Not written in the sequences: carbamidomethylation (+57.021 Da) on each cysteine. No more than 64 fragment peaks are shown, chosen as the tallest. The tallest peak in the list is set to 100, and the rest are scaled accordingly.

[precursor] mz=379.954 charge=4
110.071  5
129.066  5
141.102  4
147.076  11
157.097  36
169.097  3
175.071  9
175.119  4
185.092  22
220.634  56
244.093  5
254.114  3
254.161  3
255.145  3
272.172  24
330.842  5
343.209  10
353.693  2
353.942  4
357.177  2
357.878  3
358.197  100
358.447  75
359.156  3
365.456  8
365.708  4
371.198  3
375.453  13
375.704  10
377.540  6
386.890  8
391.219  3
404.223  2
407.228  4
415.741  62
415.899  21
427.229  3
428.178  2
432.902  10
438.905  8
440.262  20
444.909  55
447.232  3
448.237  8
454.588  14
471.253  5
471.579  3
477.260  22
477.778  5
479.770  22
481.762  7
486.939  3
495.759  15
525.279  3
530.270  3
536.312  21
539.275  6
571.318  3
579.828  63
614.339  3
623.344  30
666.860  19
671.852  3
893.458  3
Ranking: {"SPSSSLQPRHPAPR": "almost certain"}
Modifications: none | Formula: C64H105N23O20 | Monoisotopic mass: 1515.7906 Da | Intensity explained: 86% | Bonds covered: 11 of 13 | Precursor neutral mass: 1515.787 Da | Residues the ladder does not order: P8-H10
Annotated peaks: {"175.12": "y1", "272.17": "y2", "343.21": "y3", "440.26": "y4", "220.63": "y4++", "415.74": "y7++", "479.77": "y8++", "536.31": "y9++", "357.88": "y9+++", "579.83": "y10++", "386.89": "y10+++", "623.34": "y11++", "415.90": "y11+++", "666.86": "y12++", "444.91": "y12+++", "477.26": "y13+++", "358.20": "y13++++", "185.09": "b2", "359.16": "b4", "539.28": "b10++", "671.85": "b13++", "448.24": "b13+++", "254.16": "y2-H2O", "255.15": "y2-NH3", "407.23": "y7-NH3++", "471.25": "y8-NH3++", "571.32": "y10-NH3++", "614.34": "y11-H2O++", "254.11": "b3-H2O", "428.18": "b5-H2O", "530.27": "b10-H2O++", "157.10": "a2", "375.45": "precursor-H2O++++", "141.10": "internal-PA-CO", "147.08": "internal-SS-CO", "169.10": "internal-PA", "175.07": "internal-SS", "391.22": "internal-PRH", "110.07": "imm(H)", "358.45": "y13++++ iso1", "375.70": "precursor-H2O++++ iso1"}

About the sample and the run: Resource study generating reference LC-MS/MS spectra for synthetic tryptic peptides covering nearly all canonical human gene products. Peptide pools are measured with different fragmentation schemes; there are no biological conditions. The sample: run type: standard. Fragmentation = HCD. The peptides are synthetic standards.